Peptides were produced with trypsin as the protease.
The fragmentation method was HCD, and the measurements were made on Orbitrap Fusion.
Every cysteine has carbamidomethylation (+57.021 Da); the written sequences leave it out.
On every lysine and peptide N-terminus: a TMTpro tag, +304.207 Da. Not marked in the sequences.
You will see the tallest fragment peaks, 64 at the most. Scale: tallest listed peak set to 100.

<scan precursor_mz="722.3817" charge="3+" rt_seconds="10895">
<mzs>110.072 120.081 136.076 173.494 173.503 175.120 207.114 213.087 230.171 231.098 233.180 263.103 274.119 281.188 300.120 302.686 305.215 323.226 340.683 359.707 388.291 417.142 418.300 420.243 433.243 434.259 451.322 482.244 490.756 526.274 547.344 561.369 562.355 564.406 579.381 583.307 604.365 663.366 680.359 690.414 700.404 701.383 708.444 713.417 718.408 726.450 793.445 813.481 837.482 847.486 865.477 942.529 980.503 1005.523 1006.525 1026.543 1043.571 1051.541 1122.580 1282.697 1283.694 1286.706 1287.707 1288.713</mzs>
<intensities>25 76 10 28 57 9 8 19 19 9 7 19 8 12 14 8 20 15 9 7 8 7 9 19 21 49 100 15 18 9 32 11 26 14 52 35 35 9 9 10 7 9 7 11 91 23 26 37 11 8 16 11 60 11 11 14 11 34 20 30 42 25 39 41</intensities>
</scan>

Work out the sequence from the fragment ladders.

Precursor record: m/z 722.3817 | charge 3+ | neutral mass 2164.123 Da.

The y series goes from the C-terminus, and its starting value is water plus a proton (19.018):
y1 451.322: +432.304 = K(+304.21)
y2 579.381: +128.059 = Q
y3 726.450: +147.069 = F
y4 813.481: +87.031 = S
y5 942.529: +129.048 = E
y6 1043.571: +101.042 = T
From the last y ion to the whole peptide (MH+): 1121.56 = a stretch of undetermined residues

For the b series, read from the N-terminus and start from a proton (1.007):
b1 434.259: +433.252 = E with the terminal +304.21
b2 547.344: +113.085 = L/I
b3 604.365: +57.021 = G
b4 718.408: +114.043 = N
b5 865.477: +147.069 = F
b6 980.503: +115.026 = D
b7 1051.541: +71.038 = A
b8 1122.580: +71.039 = A

Spectrum assigned to ELGNFDAATESFQK (calc. 2164.130 Da). The masses do not tell L from I, so that choice is not read from the ladders.

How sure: 0.99
Marked peaks:
* 451.32 = y1
* 718.41 = b4
* 120.08 = Imm-F
* 980.50 = b6
* 579.38 = y2
* 434.26 = b1
* 813.48 = y4
* 604.37 = b3
* 1051.54 = b7
* 547.34 = b2
* 562.36 = y2-NH3
* 726.45 = y3
* 1122.58 = b8
* 305.22 = whole tag
* 263.10 = internal FD
* 213.09 = internal TE-H2O
* 865.48 = b5
* 1026.54 = y6-NH3
* 1043.57 = y6
* 837.48 = a5
* 561.37 = y2-H2O
* 942.53 = y5
* 690.41 = a4
* 701.38 = b4-NH3
* 231.10 = internal TE
* 708.44 = y3-H2O
* 700.40 = b4-H2O